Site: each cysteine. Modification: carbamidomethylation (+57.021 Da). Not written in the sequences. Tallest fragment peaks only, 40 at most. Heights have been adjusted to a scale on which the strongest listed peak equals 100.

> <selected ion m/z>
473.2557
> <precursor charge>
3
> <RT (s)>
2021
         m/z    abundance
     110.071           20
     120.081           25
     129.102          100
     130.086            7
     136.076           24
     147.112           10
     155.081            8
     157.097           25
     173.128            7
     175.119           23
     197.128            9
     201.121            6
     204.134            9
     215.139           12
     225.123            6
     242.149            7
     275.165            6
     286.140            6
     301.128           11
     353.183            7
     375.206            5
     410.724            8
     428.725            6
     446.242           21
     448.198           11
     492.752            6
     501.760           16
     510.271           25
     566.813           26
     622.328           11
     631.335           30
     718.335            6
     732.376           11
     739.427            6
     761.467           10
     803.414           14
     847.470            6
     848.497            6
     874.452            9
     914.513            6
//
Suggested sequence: GVELQAAAERFAR (0.99)
Elemental formula: C61H100N20O19; Calculated mass: 1416.7474 Da; Precursor mass error: -1.5 ppm; Explained intensity: 65%; Measured neutral mass: 1416.745 Da
Interpreted peaks:
  120.08 imm(F)
  129.10 a2
  157.10 b2
  175.12 y1
  242.15 internal LQ
  275.17 y4++
  286.14 b3
  375.21 y6++
  410.72 y7++
  446.24 y8++
  501.76 y9-NH3++
  510.27 y9++
  566.81 y10++
  622.33 b12++
  631.34 y11++
  732.38 y6-NH3
  803.41 y7-NH3
  874.45 y8-NH3

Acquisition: The sample: run type: standard. MS2 fragmentation method: HCD. No biological sample was used; the peptides were synthesised.